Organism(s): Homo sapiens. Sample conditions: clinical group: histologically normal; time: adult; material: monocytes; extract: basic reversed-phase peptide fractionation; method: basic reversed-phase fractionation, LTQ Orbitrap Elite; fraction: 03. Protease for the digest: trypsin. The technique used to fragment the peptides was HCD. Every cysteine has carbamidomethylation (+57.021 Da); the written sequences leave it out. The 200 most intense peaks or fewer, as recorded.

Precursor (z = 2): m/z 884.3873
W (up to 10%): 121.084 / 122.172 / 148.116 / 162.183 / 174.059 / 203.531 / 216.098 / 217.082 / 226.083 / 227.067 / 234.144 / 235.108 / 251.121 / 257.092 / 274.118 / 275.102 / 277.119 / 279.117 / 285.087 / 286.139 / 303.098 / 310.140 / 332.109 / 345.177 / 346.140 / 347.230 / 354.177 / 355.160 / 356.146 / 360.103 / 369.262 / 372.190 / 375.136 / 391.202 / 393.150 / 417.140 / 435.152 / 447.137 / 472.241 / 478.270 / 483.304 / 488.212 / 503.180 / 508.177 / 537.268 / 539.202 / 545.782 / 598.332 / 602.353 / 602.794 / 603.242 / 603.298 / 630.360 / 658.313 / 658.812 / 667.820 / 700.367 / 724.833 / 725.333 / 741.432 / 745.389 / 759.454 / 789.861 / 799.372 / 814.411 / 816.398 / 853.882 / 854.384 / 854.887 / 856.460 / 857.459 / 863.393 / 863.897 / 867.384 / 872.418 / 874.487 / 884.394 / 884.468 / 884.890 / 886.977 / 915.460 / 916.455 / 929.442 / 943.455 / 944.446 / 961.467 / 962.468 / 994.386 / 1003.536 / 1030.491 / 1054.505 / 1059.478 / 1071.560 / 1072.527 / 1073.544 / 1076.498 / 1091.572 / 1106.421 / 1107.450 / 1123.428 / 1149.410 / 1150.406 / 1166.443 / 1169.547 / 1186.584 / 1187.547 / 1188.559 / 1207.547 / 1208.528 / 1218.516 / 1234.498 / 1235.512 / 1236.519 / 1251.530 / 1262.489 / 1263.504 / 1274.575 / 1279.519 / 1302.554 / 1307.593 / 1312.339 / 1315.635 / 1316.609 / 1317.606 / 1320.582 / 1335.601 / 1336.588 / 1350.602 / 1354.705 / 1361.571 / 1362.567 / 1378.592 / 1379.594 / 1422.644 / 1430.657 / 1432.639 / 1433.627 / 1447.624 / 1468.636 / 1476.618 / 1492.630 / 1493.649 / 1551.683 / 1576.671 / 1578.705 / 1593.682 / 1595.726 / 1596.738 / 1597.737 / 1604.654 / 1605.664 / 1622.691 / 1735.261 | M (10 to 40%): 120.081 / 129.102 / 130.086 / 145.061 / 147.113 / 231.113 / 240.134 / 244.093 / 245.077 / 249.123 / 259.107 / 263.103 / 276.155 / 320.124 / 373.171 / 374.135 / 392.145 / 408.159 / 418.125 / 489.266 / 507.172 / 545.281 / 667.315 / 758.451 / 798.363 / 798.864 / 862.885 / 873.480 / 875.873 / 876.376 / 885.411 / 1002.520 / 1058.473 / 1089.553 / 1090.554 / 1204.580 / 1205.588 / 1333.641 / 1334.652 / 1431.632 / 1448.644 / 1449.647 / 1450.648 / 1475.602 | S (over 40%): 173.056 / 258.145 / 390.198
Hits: {"[Carbamyl]-EFDEDSEDRLVNEK": "99%"}
Modified residues: carbamylation on the N-terminus
Mass error: +0.3 ppm
Explained intensity: 63%
From protein: Septin-9 (SEPTIN9, Q9UHD8)
Species: Homo sapiens
Observed mass: 1766.760 Da
Marked peaks: 120.081 -> imm. F; 121.084 -> imm. F 13C; 129.102 -> y1-H2O; 130.086 -> y1-NH3; 145.061 -> a1; 147.113 -> y1; 148.116 -> y1 13C; 173.056 -> b1; 174.059 -> b1 13C; 216.098 -> int(NE-CO); 217.082 -> int(SE); 226.083 -> int(NE-H2O); 227.067 -> int(DE-H2O); 235.108 -> int(FD-CO); 244.093 -> int(NE); 245.077 -> int(DE); 258.145 -> y2-H2O; 263.103 -> int(FD); 276.155 -> y2; 320.124 -> b2; 332.109 -> int(EDS); 360.103 -> int(DED); 369.262 -> int(RLV); 372.190 -> y3-H2O; 373.171 -> y3-NH3; 374.135 -> int(FDE-H2O); 375.136 -> int(FDE-H2O) 13C; 390.198 -> y3; 391.202 -> y3 13C; 392.145 -> int(FDE); 393.150 -> int(FDE) 13C; 417.140 -> b3-H2O; 435.152 -> b3; 447.137 -> int(DEDS); 472.241 -> y4-NH3; 483.304 -> int(RLVN); 488.212 -> int(SEDR); 489.266 -> y4; 507.172 -> int(FDED); 508.177 -> int(FDED) 13C; 545.281 -> y9 2+; 545.782 -> y9 2+ 13C; 602.353 -> y5; 602.794 -> y10 2+; 603.298 -> y10 2+ 13C; 658.313 -> y11-H2O 2+; 658.812 -> y11-H2O 2+ 13C; 667.315 -> y11 2+; 667.820 -> y11 2+ 13C; 724.833 -> y12 2+; 741.432 -> y6-NH3; 758.451 -> y6; 759.454 -> y6 13C; 798.363 -> y13 2+; 798.864 -> y13 2+ 13C; 799.372 -> y13 2+ 13C2; 856.460 -> y7-NH3; 857.459 -> y7-NH3 13C; 873.480 -> y7; 874.487 -> y7 13C; 875.873 -> parent-NH3 2+; 876.376 -> parent-NH3 2+ 13C; 1002.520 -> y8; 1072.527 -> y9-NH3; 1089.553 -> y9; 1090.554 -> y9 13C; 1187.547 -> y10-NH3; 1188.559 -> y10-NH3 13C; 1204.580 -> y10; 1205.588 -> y10 13C; 1262.489 -> b10-NH3; 1279.519 -> b10; 1431.632 -> y12-NH3; 1432.639 -> y12-NH3 13C; 1448.644 -> y12; 1449.647 -> y12 13C; 1450.648 -> y12 13C2; 1475.602 -> b12-NH3; 1492.630 -> b12; 1578.705 -> y13-NH3; 1595.726 -> y13; 1596.738 -> y13 13C; 1597.737 -> y13 13C2